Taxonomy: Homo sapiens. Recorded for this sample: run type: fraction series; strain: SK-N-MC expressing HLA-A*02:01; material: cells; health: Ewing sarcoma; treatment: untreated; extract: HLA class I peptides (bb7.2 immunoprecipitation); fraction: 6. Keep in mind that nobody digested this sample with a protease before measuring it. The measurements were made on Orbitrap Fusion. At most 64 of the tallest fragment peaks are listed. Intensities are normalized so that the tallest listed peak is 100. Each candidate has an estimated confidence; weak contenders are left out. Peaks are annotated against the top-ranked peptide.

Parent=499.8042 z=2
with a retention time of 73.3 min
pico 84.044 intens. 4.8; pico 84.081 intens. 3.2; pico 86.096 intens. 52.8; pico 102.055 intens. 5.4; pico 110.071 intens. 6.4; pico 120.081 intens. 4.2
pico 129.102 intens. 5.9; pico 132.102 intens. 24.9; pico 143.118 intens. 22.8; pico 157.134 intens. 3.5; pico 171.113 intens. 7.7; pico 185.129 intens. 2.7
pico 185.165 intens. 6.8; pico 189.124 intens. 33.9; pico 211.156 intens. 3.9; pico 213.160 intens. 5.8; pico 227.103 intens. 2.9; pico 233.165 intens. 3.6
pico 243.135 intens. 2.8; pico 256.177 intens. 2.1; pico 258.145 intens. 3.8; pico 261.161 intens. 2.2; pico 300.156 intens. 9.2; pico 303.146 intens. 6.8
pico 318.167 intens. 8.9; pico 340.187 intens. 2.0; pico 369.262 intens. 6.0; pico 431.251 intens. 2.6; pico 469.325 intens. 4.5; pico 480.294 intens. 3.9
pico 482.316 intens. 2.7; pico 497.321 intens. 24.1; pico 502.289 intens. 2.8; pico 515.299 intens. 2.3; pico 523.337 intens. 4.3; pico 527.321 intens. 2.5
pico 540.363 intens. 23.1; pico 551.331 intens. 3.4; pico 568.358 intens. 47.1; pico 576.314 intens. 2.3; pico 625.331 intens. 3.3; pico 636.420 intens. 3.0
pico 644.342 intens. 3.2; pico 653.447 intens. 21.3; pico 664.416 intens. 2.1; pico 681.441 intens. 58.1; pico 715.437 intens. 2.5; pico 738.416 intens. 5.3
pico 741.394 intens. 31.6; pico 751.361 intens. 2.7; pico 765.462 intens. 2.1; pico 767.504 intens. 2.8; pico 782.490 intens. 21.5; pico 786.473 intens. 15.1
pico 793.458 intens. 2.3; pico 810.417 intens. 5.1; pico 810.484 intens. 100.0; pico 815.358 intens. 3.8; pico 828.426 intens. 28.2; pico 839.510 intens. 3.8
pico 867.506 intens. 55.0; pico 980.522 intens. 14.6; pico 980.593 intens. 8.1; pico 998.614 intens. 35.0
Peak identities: 132.102: y1 +L; 189.124: y2 +G; 318.167: y3 +E; 431.251: y4 +L; 502.289: y5 +A; 256.177: b2 +RV; 369.262: b3 +L; 497.321: b4 +Q; 568.358: b5 +A; 681.441: b6 +L; 810.484: b7 +E; 867.506: b8 +G; 171.113: y2-H2O; 300.156: y3-H2O; 480.294: b4-NH3; 551.331: b5-NH3; 664.416: b6-NH3; 793.458: b7-NH3; 469.325: a4; 540.363: a5; 653.447: a6; 782.490: a7; 839.510: a8; 157.134: int. AL-CO; 185.129: int. AL; 185.165: int. VL-CO; 213.160: int. VL; 243.135: int. LE; 84.044: Imm-E-H2O; 86.096: Imm-L/I; 102.055: Imm-E
Putative IDs: {"RVLQALEGL": "99%"}
Molecular formula: C44H79N13O13; Theoretical neutral mass: 997.5920 Da; Explained intensity: 69%; Bond coverage: 7 of 8; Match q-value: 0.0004; From protein: Small ribosomal subunit protein eS19 (RPS19, P39019); Position in protein: 102-110; Taxon: Homo sapiens; Observed mass: 997.594 Da